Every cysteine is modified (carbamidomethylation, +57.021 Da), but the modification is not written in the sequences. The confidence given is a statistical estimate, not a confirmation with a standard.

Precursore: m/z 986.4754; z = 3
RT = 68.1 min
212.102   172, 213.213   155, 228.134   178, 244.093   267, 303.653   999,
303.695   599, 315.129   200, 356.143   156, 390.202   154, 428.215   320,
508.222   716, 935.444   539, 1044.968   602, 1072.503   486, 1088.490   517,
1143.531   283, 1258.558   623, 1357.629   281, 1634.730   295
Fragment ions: 390.20 y3, 935.44 y9, 1072.50 y10, 1143.53 y11, 1258.56 y12, 1357.63 y13, 1634.73 y15, 1044.97 y19++, 1088.49 y20++, 228.13 internal IN, 244.09 internal NE, 315.13 internal NEA, 356.14 internal PEE, 428.22 internal AINE
Rank 1: LAINEAGISPEEVNYVN[+0.9840]AHGTSTQANEK - good
Mods: deamidation on N17 | Formula: C125H197N35O48 | Precursor mass error: -0.2 ppm | Intensity explained: 65% | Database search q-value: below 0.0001 | Protein: 3-oxoacyl-[acyl-carrier-protein] synthase 2 (fabF, A0AAX1K2D4) | Taxon: Streptococcus mutans | Neutral mass: 2956.404 Da | Order not shown by the fragments: L1-I8, P10-V13, N14-Y15, G20-A25, N26-K28

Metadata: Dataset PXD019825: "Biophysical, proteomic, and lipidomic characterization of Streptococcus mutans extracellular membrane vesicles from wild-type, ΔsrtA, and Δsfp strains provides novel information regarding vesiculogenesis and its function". The sample under study is from Streptococcus mutans serotype C. Sample details: material: cytoplasmic membrane; medium: Terleckyj defined medium; genotype: wild type. The proteins had been digested by trypsin. The experiment used Q Exactive HF as its mass spectrometer.